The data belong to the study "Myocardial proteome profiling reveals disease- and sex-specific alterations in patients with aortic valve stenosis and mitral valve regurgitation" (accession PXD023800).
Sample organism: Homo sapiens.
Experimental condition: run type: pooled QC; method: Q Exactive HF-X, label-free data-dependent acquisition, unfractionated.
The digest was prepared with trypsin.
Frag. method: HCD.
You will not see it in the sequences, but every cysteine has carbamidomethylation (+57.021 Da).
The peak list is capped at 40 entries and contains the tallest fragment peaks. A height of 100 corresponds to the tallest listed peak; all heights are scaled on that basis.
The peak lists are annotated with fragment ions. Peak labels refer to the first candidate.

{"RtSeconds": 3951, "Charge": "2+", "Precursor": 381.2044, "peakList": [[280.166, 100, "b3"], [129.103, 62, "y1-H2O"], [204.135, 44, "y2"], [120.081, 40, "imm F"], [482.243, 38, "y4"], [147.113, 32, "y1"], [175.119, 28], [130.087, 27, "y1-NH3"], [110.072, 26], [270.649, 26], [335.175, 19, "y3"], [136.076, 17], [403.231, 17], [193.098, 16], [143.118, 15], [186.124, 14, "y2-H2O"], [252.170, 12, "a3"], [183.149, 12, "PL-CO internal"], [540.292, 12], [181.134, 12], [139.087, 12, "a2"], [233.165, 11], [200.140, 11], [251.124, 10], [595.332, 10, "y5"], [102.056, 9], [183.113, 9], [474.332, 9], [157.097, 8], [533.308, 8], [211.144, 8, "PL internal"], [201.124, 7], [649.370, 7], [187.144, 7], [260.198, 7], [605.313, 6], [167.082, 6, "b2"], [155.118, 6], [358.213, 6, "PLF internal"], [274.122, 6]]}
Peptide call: S(-h2o)PLFMGK - probable
PTMs: dehydration on S1; Theoretical neutral mass: 760.3942 Da; Precursor error: +0.1 ppm; Bonds covered: 5 of 6; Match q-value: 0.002; Protein: Alpha-1-antitrypsin (SERPINA1, P01009); Residues: 405-411; Organism: Homo sapiens; Precursor neutral mass: 760.394 Da; Order taken from the database: S1-P2